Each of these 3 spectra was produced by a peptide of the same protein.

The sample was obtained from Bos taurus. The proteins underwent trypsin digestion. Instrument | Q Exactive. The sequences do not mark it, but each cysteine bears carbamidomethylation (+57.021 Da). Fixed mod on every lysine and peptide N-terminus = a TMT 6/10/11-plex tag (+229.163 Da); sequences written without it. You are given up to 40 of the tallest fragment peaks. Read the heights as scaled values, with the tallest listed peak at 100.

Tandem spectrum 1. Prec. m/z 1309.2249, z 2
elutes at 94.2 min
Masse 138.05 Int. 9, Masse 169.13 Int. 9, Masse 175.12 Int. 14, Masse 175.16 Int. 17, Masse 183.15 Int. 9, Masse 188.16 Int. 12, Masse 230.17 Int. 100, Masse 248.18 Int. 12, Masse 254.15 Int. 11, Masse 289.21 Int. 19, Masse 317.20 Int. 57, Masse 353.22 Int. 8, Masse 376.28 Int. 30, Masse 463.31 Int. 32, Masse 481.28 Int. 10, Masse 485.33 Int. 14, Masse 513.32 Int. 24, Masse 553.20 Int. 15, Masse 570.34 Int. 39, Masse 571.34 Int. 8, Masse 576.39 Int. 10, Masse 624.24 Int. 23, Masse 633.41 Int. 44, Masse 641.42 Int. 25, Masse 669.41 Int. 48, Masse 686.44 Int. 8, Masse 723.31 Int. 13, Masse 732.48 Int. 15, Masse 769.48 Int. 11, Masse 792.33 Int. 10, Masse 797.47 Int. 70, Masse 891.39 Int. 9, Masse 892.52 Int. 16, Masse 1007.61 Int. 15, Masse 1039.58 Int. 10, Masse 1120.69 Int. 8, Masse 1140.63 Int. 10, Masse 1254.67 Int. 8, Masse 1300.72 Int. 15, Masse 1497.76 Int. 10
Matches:
- SPVGVQPILNENTFCVGLSK - 99%
Ions assigned:
cleaved tag 230.17
internal-PVG 254.15
a1 289.21
b1 317.20
internal-PVGV 353.22
y1 376.28
y2 463.31
internal-PVGVQ 481.28
a3 485.33
b3 513.32
b4 570.34
y3 576.39
y4 633.41
a5 641.42
b5 669.41
y5 732.48
a6 769.48
b6 797.47
y6 892.52
b8 1007.61
y7 1039.58
b9 1120.69
y8 1140.63
y9 1254.67
y11 1497.76

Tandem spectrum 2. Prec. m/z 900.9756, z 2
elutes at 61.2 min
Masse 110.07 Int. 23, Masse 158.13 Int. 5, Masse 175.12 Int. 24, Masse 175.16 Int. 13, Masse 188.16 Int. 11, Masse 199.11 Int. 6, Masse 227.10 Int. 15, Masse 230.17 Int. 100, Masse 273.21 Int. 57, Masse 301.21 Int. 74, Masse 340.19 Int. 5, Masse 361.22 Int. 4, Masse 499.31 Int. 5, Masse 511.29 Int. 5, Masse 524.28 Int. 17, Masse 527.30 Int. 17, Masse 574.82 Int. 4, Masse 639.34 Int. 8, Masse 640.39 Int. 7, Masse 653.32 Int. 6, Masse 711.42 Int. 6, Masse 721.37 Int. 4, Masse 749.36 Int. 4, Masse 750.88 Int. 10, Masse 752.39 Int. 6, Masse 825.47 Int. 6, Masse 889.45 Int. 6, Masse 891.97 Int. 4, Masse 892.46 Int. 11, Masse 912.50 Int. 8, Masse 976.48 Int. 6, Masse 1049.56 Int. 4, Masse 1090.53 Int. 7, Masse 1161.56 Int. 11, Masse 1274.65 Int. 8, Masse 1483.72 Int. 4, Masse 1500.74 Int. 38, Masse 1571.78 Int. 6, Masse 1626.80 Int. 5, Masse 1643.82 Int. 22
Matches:
- APEIANSHVEYSVR - 99%
Ions assigned:
imm. H 110.07
y1 175.12
internal-PE-CO 199.11
internal-PE 227.10
cleaved tag 230.17
a1 273.21
b1 301.21
internal-PEI 340.19
y3 361.22
a3 499.31
y4 524.28
b3 527.30
b9²⁺ 574.82
b10²⁺ 639.34
b4 640.39
y5 653.32
b5 711.42
y13²⁺ 750.88
y6 752.39
b6 825.47
y7 889.45
prec-H2O²⁺ 891.97
prec-NH3²⁺ 892.46
b7 912.50
y8 976.48
b8 1049.56
y9 1090.53
y10 1161.56
y11 1274.65
y13-NH3 1483.72
y13 1500.74

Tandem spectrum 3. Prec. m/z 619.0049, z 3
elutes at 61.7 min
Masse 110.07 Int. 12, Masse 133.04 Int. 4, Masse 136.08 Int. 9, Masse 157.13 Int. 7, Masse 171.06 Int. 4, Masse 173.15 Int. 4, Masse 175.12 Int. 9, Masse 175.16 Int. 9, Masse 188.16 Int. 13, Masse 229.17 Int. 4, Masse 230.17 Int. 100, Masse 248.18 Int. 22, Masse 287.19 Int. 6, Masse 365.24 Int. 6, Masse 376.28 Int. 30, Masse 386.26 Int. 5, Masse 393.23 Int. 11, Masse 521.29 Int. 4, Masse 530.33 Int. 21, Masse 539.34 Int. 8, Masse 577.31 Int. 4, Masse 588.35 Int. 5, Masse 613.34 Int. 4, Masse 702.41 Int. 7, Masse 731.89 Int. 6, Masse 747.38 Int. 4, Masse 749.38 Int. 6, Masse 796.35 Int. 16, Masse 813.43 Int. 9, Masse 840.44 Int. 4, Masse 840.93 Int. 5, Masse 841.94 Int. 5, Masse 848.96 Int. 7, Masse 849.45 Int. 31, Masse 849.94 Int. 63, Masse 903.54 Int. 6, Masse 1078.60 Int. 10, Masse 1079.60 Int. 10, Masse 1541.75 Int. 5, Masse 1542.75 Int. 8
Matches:
- YQCDKYYK - 99%
Ions assigned:
imm. C(cam) 133.04
imm. Y 136.08
cleaved tag 230.17
a1 365.24
y1 376.28
b1 393.23
b2 521.29
y4²⁺ 530.33
y2 539.34
b5²⁺ 577.31
prec-NH3³⁺ 613.34
y3 702.41
y7²⁺ 731.89
b4 796.35

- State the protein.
  Haptoglobin (HP, Q2TBU0).

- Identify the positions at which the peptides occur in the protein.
  APEIANSHVEYSVR (33-46), YQCDKYYK (47-54), SPVGVQPILNENTFCVGLSK (321-340).

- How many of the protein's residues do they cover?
  10% coverage, from 42 of 401 residues.